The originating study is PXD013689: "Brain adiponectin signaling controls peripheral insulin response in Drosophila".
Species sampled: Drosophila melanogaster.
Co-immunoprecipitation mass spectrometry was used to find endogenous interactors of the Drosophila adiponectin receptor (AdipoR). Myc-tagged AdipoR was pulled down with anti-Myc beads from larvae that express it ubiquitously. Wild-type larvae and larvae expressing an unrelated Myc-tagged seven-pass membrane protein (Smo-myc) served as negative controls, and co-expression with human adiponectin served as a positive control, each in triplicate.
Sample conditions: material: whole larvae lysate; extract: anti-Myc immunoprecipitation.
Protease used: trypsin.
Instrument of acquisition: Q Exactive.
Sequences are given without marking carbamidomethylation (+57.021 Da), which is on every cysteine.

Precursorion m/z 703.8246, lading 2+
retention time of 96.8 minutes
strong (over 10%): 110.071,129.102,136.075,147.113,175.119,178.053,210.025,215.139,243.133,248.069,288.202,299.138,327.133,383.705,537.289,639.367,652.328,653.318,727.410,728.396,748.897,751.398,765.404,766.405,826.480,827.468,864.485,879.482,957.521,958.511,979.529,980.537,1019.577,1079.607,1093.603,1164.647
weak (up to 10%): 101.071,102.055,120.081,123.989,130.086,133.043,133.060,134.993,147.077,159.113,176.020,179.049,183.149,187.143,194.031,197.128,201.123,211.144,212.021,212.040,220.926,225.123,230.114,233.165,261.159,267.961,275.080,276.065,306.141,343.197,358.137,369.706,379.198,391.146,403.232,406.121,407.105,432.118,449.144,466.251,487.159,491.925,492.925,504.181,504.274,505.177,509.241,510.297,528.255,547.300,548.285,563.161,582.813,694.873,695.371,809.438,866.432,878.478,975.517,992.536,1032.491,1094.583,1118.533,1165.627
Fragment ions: [(133.043, "imm C(cam)"), (147.077, "a2"), (175.119, "y1"), (288.202, "y2"), (403.232, "y3"), (432.118, "b4-NH3"), (449.144, "b4"), (563.161, "b5-NH3"), (728.396, "y6"), (809.438, "y7-H2O"), (827.468, "y7"), (958.511, "y8"), (1118.533, "y9")]
Call: SSNCMVPIN[Deamidated]DIR
Estimated probability: 70%
Other possibilities: SSN[Deamidated]CMVPINDIR 5%
Same sequence; the site is what is uncertain.